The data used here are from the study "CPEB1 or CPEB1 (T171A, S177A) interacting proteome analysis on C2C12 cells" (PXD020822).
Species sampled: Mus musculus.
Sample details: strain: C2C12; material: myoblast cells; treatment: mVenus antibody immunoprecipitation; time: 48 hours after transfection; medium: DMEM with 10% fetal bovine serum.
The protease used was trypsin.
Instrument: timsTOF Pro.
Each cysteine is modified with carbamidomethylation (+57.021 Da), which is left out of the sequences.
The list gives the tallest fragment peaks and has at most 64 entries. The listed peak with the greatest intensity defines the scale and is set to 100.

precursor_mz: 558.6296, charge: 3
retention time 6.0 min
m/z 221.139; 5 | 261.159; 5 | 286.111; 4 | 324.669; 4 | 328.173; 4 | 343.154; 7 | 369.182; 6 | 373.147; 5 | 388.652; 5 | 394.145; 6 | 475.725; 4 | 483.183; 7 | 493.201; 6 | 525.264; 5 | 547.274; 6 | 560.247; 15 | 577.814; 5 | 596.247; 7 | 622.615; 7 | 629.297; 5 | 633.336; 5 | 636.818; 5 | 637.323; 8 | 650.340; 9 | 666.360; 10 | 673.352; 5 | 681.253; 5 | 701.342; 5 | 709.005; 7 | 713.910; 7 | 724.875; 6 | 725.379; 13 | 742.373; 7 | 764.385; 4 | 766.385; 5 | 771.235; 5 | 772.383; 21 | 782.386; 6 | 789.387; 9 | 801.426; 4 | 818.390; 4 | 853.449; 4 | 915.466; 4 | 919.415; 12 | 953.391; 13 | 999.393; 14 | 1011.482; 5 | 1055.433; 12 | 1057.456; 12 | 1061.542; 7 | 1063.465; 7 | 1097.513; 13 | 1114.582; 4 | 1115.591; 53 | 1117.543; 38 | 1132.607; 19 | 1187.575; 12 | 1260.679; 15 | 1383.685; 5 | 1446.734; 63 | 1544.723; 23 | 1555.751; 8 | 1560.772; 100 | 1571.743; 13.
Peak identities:
y2	261.159
y10	1132.607
y11	1260.679
y12^2	666.360
y13	1446.734
y14	1560.772
b14^2	764.385
y5-NH3	633.336
y10-H2O	1114.582
y10-NH3	1115.591
y14-NH3^2	772.383
Best candidate: LNDAQAPKADNKFNK
Match confidence: moderate
Measured neutral mass: 1672.867 Da